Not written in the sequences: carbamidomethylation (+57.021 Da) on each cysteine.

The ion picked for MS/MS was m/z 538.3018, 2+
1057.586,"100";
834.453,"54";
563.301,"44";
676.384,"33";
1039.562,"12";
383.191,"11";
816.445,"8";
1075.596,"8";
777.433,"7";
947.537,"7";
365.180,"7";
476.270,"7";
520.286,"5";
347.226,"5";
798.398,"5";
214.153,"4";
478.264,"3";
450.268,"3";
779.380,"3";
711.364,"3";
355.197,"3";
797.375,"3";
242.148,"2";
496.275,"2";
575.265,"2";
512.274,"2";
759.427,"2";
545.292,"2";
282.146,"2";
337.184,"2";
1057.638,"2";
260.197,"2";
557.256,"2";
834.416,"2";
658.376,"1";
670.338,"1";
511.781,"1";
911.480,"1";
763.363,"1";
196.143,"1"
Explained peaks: a2 (214.153), b2 (242.148), b4-NH3 (383.191), b5-NH3 (496.275), y5-H2O (545.292), y5 (563.301), y6-H2O (658.376), y6 (676.384), y8-H2O (816.445), y8 (834.453), b9-H2O (911.480), y9 (947.537), precursor (1075.596)
What it could be:
* QIASLEISSK 75%
Precursor neutral mass: 1074.589 Da

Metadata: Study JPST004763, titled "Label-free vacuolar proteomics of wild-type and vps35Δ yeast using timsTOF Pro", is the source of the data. Organism: Saccharomyces cerevisiae. The sample: strain: BY4741; material: isolated vacuoles; genotype: vps35 deletion; time: stationary phase. Digested with trypsin. Spectra from timsTOF Pro.